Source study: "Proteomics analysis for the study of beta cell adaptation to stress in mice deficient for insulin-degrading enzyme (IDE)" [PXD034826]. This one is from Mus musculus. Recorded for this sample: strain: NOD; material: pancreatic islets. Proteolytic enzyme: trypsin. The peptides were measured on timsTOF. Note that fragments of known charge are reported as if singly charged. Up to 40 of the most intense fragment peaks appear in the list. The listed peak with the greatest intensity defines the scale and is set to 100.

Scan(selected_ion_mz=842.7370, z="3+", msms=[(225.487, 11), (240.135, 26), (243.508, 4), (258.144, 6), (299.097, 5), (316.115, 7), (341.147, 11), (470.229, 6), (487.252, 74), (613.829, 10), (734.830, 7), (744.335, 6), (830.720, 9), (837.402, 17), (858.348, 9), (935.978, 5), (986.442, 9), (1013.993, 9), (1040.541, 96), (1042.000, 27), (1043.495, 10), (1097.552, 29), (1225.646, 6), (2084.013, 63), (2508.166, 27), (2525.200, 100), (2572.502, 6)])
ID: unidentified
Observed mass: 2525.189 Da